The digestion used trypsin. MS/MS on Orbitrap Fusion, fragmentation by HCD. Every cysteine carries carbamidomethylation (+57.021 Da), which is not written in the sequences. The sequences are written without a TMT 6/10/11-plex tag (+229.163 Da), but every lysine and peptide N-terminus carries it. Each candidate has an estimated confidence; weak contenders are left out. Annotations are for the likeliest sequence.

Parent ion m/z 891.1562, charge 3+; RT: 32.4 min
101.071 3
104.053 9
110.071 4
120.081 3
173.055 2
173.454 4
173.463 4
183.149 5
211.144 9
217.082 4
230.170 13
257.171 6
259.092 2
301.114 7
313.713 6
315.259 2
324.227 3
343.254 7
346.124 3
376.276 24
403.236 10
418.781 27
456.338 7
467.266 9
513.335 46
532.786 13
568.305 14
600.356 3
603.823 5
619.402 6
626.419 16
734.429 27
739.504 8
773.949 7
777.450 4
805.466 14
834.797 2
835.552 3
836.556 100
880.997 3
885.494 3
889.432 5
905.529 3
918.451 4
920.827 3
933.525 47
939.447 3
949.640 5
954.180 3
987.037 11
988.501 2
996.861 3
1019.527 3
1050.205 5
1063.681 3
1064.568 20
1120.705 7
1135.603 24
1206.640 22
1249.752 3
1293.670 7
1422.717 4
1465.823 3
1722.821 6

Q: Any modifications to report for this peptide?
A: No modification to report.

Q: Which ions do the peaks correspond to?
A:
- y1 +K, 376.28
- y2 +H, 513.34
- y2 2+, 257.17
- y3 +I, 626.42
- y3 2+, 313.71
- y4 +L, 739.50
- y5 +P, 836.56
- y5 2+, 418.78
- y6 +I, 949.64
- y7 +N, 1063.68
- y8 +G, 1120.71
- y9 +E, 1249.75
- y11 +SE, 1465.82
- b1 +I, 343.25
- b2 +L, 456.34
- b3 +Y, 619.40
- b4 +D, 734.43
- b5 +A, 805.47
- b6 +Q, 933.53
- b7 +M, 1064.57
- b8 +A, 1135.60
- b9 +A, 1206.64
- b10 +S, 1293.67
- b11 +E, 1422.72
- b14 +EGN, 1722.82
- a1, 315.26
- a6, 905.53
- internal-IP-CO, 183.15
- internal-IP, 211.14
- internal-SE, 217.08
- internal-EE, 259.09
- internal-EGN, 301.11
- internal-IPL, 324.23
- internal-SEE, 346.12
- immonium Q, 101.07
- immonium M, 104.05
- immonium H, 110.07
- cleaved tag, 230.17

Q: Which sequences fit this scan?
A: ILYDAQMAASEEGNIPLIHK
Probability correct: 0.99

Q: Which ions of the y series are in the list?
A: y1, y2, y3, y4, y5, y6, y7, y8, y9 and y11.